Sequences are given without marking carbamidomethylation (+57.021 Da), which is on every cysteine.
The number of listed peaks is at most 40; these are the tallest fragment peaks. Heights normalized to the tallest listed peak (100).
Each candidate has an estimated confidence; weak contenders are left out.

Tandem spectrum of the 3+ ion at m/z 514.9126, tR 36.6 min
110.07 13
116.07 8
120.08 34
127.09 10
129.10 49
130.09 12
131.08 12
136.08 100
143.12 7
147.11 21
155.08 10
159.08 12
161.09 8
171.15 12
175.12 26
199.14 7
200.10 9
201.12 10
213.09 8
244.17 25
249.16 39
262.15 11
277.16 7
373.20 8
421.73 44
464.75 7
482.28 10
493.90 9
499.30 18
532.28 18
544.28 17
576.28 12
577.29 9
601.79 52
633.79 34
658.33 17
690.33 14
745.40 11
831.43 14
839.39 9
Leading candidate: YLDLM(ox)TNDETRR
Match confidence: fairly high
Modifications: oxidation on M5
Formula: C63H103N19O24S
Mass error: +1.0 ppm
Explained intensity: 42%
Bonds covered: 4 of 11
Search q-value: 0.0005
Source protein: Lysine--tRNA ligase (Esi_0392_0007, D8LM77)
Order taken from the database: L4-R11
Labelled peaks: 136.08 (immonium Y); 175.12 (y1); 249.16 (a2); 277.16 (b2); 544.28 (y4-NH3); 576.28 (y9 2+); 601.79 (y10-CH4SO 2+); 633.79 (y10 2+); 658.33 (y11-CH4SO 2+); 690.33 (y11 2+)

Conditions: Sample organism: Ectocarpus siliculosus. Conditions of this sample: strain: Ec32; material: histones from isolated nuclei; extract: acid-extracted histones, SDS-PAGE gel band, protease digest. The protein sample was treated with trypsin for digestion. Acquisition: HCD on Q Exactive HF-X.